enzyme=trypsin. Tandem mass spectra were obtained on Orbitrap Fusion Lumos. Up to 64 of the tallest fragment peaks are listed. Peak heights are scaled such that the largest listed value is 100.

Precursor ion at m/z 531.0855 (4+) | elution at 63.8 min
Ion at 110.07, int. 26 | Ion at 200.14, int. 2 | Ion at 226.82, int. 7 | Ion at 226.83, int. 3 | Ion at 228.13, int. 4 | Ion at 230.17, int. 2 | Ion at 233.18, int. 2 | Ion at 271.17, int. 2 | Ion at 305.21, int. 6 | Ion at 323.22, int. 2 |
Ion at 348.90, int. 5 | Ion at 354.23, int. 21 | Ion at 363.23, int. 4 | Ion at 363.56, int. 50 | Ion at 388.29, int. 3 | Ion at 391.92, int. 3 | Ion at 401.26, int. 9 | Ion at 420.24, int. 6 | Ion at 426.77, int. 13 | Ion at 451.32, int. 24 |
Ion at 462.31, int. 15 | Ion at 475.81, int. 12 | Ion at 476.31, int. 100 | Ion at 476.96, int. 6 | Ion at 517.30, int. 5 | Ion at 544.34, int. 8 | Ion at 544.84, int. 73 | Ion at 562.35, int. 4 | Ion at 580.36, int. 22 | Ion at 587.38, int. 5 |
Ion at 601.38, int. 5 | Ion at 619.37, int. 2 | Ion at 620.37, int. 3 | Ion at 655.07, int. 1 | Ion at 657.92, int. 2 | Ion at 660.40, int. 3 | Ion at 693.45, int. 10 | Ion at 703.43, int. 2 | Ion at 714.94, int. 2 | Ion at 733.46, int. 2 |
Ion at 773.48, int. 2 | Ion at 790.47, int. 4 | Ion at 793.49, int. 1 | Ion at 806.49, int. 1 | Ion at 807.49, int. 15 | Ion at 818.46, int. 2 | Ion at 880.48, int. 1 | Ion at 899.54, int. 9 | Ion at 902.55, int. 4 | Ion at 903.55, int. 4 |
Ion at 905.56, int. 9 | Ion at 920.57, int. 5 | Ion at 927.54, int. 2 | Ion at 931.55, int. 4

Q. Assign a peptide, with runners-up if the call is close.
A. [+304.2071]-N[+0.9840]K[+304.2071]VHIINLEK[+304.2071]
Confidence: 99%

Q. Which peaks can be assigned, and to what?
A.
ion	m/z
y1 +K[+304.2071]	451.32
y2 +E	580.36
y3 +L	693.45
y4 +N	807.49
y5 +I	920.57
b1 +[+304.2071]-N[+0.9840]	420.24
b2++ +K[+304.2071]	426.77
b3++ +V	476.31
b4++ +H	544.84
b4+++	363.56
b5++ +I	601.38
b5+++	401.26
b6++ +I	657.92
b7++ +N	714.94
b7+++	476.96
y2-H2O	562.35
y4-NH3	790.47
y5-NH3	903.55
int(IN-CO)	200.14
int(IN)	228.13
imm. H	110.07
tag ion	305.21

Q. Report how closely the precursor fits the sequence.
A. The mass error is -0.5 ppm, as the calculated m/z is 531.0858.

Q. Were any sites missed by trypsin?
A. Cleavage was missed after K2, for a total of 1.

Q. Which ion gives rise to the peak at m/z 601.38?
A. The peak at m/z 601.38 is the ion b5++, which here means the first 5 residues (NKVHI), charge 2+.